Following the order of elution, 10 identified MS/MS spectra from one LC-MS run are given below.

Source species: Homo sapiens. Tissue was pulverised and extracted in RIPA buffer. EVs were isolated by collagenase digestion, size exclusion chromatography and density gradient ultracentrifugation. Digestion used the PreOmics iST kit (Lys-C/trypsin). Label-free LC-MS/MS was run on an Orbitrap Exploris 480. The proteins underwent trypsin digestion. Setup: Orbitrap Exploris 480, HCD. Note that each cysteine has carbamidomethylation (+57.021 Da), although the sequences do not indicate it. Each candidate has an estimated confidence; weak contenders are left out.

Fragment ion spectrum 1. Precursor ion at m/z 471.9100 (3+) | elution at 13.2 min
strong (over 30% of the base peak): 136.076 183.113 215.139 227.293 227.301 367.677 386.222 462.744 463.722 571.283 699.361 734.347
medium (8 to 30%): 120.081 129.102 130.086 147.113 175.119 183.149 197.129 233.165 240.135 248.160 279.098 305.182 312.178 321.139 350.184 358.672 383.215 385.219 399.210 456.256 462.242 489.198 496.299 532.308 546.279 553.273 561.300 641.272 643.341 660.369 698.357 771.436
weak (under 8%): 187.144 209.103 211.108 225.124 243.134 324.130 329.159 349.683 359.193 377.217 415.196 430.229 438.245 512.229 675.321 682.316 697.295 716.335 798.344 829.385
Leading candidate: VHGAM(ox)ELQVQTGK (prob. 90%)
Assigned peaks: {"147.113": "y1 +K", "305.182": "y3 +TG", "532.308": "y5 +VQ", "660.369": "y6 +Q", "512.229": "b5", "641.272": "b6 +E", "321.139": "b6++", "129.102": "y1-H2O", "130.086": "y1-NH3", "643.341": "y6-NH3"}

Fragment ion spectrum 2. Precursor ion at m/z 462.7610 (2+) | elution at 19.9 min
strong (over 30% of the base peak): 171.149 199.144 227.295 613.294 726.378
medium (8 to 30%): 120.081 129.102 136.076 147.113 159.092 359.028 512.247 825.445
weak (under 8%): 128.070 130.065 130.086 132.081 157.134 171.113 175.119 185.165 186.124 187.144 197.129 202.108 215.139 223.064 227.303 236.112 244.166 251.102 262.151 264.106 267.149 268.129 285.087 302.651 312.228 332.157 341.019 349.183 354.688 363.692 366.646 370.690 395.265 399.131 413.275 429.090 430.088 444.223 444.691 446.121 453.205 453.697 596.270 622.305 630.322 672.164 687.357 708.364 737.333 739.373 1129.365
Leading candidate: VVITYSSR (prob. 99%)
Assigned peaks: {"175.119": "y1 +R", "262.151": "y2 +S", "349.183": "y3 +S", "512.247": "y4 +Y", "613.294": "y5 +T", "726.378": "y6 +I", "363.692": "y6++", "825.445": "y7 +V", "199.144": "b2 +VV", "312.228": "b3 +I", "413.275": "b4 +T", "332.157": "y3-NH3", "596.270": "y5-NH3", "708.364": "y6-H2O", "354.688": "y6-H2O++", "395.265": "b4-H2O", "171.149": "a2", "187.144": "internal IT-CO", "197.129": "internal IT-H2O", "215.139": "internal IT", "251.102": "internal YS", "136.076": "immonium Y"}

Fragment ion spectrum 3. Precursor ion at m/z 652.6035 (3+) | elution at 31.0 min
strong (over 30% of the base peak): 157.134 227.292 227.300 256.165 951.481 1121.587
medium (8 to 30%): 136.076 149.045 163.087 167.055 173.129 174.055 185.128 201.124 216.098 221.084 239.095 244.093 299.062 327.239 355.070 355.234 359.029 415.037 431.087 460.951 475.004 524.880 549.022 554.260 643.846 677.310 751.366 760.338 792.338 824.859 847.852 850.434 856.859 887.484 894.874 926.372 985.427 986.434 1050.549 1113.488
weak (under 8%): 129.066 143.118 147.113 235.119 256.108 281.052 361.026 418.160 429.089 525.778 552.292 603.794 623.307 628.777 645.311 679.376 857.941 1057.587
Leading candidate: NEEDDM(ox)VEM(ox)EEERLR (prob. 90%)
Assigned peaks: {"554.260": "y8++", "603.794": "y9++ +V", "677.310": "y10++ +M(ox)", "792.338": "y12++ +DD", "856.859": "y13++ +E", "244.093": "b2 +NE", "645.311": "y10-CH4SO++", "760.338": "y12-CH4SO++", "824.859": "y13-CH4SO++", "847.852": "y13-H2O++", "216.098": "a2"}
Probable co-eluting peptide: AIAVTVQEM(ox)VTK (2+, m/z 653.36): y1 147.113, b2 185.128, b3 256.165, b4 355.234, y5 623.307, y6 751.366, y7 850.434, y8 951.481, y9 1050.549, y10 1121.587

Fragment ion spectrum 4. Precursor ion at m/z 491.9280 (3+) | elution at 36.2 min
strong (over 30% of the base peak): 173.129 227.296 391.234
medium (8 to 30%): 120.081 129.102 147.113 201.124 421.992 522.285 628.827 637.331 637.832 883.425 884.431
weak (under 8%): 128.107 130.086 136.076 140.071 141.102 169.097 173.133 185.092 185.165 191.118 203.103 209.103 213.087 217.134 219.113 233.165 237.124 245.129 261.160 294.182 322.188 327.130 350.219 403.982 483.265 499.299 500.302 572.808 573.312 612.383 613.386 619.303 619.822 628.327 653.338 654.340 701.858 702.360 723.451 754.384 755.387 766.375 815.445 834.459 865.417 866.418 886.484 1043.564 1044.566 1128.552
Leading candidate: SIETPNVRADPFK (prob. 99%)
Assigned peaks: {"147.113": "y1 +K", "294.182": "y2 +F", "391.234": "y3 +P", "1043.564": "y9", "522.285": "y9++", "572.808": "y10++ +T", "637.331": "y11++ +E", "201.124": "b2 +SI", "129.102": "y1-H2O", "130.086": "y1-NH3", "815.445": "y7-NH3", "628.327": "y11-H2O++", "173.129": "a2", "185.092": "internal DP-CO", "213.087": "internal DP", "217.134": "internal PF-CO", "245.129": "internal PF", "653.338": "internal PNVRAD", "120.081": "immonium F", "573.312": "y10++ iso1", "637.832": "y11++ iso1", "1044.566": "y9 iso1"}

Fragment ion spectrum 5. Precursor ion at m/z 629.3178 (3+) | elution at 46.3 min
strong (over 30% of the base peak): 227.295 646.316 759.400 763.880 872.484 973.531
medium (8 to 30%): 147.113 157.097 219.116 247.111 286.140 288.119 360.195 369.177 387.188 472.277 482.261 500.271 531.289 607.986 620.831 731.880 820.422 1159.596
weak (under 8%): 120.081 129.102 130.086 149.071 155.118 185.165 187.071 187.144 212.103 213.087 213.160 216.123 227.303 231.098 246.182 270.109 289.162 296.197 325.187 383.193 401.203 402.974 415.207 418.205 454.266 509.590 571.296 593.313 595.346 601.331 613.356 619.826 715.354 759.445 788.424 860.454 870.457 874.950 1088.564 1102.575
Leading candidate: M(ox)VLPNLLEHETM(ox)AEVK (prob. 90%)
Assigned peaks: {"147.113": "y1 +K", "246.182": "y2 +V", "715.354": "y12++", "763.880": "y13++ +P", "509.590": "y13+++", "820.422": "y14++ +L", "247.111": "b2 +M(ox)V", "360.195": "b3 +L", "571.296": "b5 +PN", "129.102": "y1-H2O", "130.086": "y1-NH3", "731.880": "y13-CH4SO++", "788.424": "y14-CH4SO++", "296.197": "b3-CH4SO", "219.116": "a2", "607.986": "precursor-CH4SO+++"}

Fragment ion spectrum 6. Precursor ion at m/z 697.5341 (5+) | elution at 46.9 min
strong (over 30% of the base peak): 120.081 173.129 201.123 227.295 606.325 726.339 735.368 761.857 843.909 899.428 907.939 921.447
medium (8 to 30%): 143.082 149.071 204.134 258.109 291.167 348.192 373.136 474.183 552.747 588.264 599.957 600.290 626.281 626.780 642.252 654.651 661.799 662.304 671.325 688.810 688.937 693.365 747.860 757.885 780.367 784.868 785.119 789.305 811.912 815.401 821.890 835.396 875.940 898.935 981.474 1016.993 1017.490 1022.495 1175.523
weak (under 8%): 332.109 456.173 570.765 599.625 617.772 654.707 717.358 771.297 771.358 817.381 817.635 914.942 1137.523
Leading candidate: SLFPGHPHSAYEQAFQGDESVRIDAM(ox)DVHVK (prob. 90%)
Assigned peaks: {"815.401": "y7", "693.365": "y12++", "757.885": "y13++ +E", "843.909": "y15++ +GD", "907.939": "y16++ +Q", "981.474": "y17++ +F", "654.651": "y17+++", "1016.993": "y18++ +A", "201.123": "b2 +SL", "348.192": "b3 +F", "662.304": "b12++", "726.339": "b13++ +Q", "761.857": "b14++ +A", "835.396": "b15++ +F", "899.428": "b16++ +Q", "811.912": "y15-CH4SO++", "875.940": "y16-CH4SO++", "898.935": "y16-H2O++", "173.129": "a2", "332.109": "internal DES", "120.081": "immonium F", "1017.490": "y18++ iso1"}
Probable co-eluting peptide: AADDTWEPFASGK (2+, m/z 697.82): b2 143.082, y2 204.134, b3 258.109, y3 291.167, b4 373.136, b5 474.183, y6 606.325, y7 735.368, b7 789.305, y8 921.447, y9 1022.495, y10 1137.523

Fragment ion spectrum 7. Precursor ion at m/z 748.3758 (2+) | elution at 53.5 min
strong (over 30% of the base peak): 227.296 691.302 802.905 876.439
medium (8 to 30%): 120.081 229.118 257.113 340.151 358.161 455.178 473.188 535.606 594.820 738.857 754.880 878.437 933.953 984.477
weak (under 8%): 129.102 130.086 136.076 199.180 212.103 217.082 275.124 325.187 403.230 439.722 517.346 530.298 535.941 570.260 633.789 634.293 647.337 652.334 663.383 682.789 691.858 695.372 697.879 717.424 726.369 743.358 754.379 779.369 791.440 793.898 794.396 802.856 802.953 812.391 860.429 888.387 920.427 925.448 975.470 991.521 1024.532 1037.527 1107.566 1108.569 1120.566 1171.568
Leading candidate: NPLM(ox)YLTGVQTDK (prob. 90%)
Assigned peaks: {"647.337": "y6", "1024.532": "y9 +YLT", "1171.568": "y10 +M(ox)", "212.103": "b2 +NP", "325.187": "b3 +L", "129.102": "y1-H2O", "130.086": "y1-NH3", "1107.566": "y10-CH4SO", "136.076": "immonium Y", "1108.569": "y10-CH4SO iso1"}

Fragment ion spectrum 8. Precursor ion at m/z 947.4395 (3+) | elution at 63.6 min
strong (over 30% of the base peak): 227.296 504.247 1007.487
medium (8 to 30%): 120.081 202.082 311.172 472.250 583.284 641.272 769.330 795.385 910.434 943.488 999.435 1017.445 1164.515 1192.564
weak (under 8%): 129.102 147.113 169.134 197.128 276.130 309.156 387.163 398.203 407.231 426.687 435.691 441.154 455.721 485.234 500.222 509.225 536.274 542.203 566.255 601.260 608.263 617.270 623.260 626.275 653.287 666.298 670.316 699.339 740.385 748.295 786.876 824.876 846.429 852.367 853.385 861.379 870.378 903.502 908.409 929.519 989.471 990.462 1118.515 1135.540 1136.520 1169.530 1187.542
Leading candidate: (ac)-M(ox)NHTVQTFFSPVNSGQPPNYEM(ox)LK (prob. 99%)
Assigned peaks: {"147.113": "y1 +K", "407.231": "y3 +M(ox)L", "536.274": "y4 +E", "699.339": "y5 +Y", "910.434": "y7 +PN", "455.721": "y7++", "1007.487": "y8 +P", "504.247": "y8++", "1135.540": "y9 +Q", "1192.564": "y10 +G", "795.385": "y14++", "441.154": "b3 +(ac)-M(ox)NH", "542.203": "b4 +T", "641.272": "b5 +V", "769.330": "b6 +Q", "870.378": "b7 +T", "435.691": "b7++", "1017.445": "b8 +F", "509.225": "b8++", "1164.515": "b9 +F", "626.275": "b10++ +S", "824.876": "b14++", "853.385": "b15++ +G", "129.102": "y1-H2O", "846.429": "y7-CH4SO", "943.488": "y8-CH4SO", "989.471": "y8-H2O", "990.462": "y8-NH3", "472.250": "y8-CH4SO++", "1118.515": "y9-NH3", "786.876": "y14-NH3++", "623.260": "b5-H2O", "852.367": "b7-H2O", "426.687": "b7-H2O++", "999.435": "b8-H2O", "500.222": "b8-H2O++", "1187.542": "b10-CH4SO", "617.270": "b10-H2O++", "908.409": "b16-H2O++", "1136.520": "a9", "169.134": "internal PV-CO", "197.128": "internal PV", "202.082": "internal NS", "309.156": "internal PPN", "311.172": "internal PVN", "387.163": "internal NSGQ", "398.203": "internal SPVN", "583.284": "internal PVNSGQ", "601.260": "internal PPNYE", "748.295": "internal PPNYEM(ox)", "120.081": "immonium F"}

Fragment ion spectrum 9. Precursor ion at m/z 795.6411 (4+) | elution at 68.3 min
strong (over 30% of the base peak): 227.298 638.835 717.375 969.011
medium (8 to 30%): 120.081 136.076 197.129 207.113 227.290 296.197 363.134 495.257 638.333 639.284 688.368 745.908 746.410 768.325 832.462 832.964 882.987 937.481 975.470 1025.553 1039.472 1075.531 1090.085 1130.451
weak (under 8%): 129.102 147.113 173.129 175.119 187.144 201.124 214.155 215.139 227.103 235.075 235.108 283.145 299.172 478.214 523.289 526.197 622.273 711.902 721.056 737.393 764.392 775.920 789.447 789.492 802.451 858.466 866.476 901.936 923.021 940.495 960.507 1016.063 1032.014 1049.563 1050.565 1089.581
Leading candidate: M(ox)SQYLESM(ox)QIGDTIEFRGPSGLLVYQGK (prob. 99%)
Assigned peaks: {"147.113": "y1 +K", "495.257": "y4 +YQG", "775.920": "y14++", "832.462": "y15++ +I", "882.987": "y16++ +T", "940.495": "y17++ +D", "969.011": "y18++ +G", "1025.553": "y19++ +I", "1089.581": "y20++ +Q", "235.075": "b2 +M(ox)S", "363.134": "b3 +Q", "526.197": "b4 +Y", "639.284": "b5 +L", "768.325": "b6 +E", "1130.451": "b9 +SM(ox)Q", "129.102": "y1-H2O", "960.507": "y18-NH3++", "299.172": "internal QIG", "120.081": "immonium F", "136.076": "immonium Y", "832.964": "y15++ iso1", "1090.085": "y20++ iso1"}

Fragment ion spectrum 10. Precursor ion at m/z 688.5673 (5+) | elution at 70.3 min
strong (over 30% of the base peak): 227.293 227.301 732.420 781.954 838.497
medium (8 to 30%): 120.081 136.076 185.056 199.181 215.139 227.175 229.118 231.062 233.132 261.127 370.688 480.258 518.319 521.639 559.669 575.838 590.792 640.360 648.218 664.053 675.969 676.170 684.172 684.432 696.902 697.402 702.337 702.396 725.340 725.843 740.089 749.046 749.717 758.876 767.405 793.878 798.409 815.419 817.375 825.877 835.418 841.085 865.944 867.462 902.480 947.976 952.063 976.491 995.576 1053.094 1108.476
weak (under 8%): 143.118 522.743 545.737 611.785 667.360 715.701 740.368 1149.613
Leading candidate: M(ox)LEGPHYYTILDSGGIIVAIEHSSRPINVIK (prob. 90%)
Assigned peaks: {"575.838": "y10++", "640.360": "y11++ +E", "696.902": "y12++ +I", "732.420": "y13++ +A", "781.954": "y14++ +V", "521.639": "y14+++", "838.497": "y15++ +I", "952.063": "y18++ +GGI", "995.576": "y19++ +S", "664.053": "y19+++", "1053.094": "y20++ +D", "702.396": "y20+++", "740.089": "y21+++ +L", "261.127": "b2 +M(ox)L", "1108.476": "b9", "725.340": "b12++ +ILD", "825.877": "b15++ +SGG", "545.737": "b9-H2O++", "233.132": "a2", "199.181": "internal IL-CO", "215.139": "internal TI", "227.175": "internal IL", "229.118": "internal LD", "136.076": "immonium Y", "697.402": "y12++ iso1", "725.843": "b12++ iso1"}